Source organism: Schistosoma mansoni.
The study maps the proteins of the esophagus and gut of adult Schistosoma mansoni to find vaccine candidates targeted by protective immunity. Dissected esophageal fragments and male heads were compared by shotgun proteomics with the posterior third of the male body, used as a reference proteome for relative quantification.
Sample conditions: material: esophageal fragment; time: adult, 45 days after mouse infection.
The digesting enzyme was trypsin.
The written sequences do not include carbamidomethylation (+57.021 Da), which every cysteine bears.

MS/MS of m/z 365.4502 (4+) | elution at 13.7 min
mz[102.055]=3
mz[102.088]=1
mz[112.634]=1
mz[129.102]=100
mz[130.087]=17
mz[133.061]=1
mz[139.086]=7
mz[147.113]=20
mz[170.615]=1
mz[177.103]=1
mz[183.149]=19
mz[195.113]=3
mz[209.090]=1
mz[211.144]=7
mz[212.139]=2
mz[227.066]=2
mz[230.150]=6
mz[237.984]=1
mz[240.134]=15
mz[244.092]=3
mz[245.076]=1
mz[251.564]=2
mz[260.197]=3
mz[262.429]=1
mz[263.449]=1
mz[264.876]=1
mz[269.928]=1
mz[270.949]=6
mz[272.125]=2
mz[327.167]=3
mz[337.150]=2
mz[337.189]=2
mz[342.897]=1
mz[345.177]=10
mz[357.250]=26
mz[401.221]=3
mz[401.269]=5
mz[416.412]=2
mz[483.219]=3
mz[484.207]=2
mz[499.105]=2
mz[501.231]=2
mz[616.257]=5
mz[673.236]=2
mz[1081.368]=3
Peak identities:
y1 +K	147.113
y2 +I	260.197
y3 +P	357.250
b2 +TK	230.150
b3 +D	345.177
y1-18	129.102
y1-17	130.087
y3-17^2+	170.615
b2-18	212.139
b3-18	327.167
DQKE internal	501.231
immonium E	102.055
Top hit: TKDQKEDEKPIK
Confidence in the match: 90%
Elemental formula: C62H107N17O23; Share of listed intensity explained: 64%; Bonds covered: 5 of 11; Precursor neutral mass: 1457.772 Da; Order not fixed by the main ion series: T1-K2, Q4-K9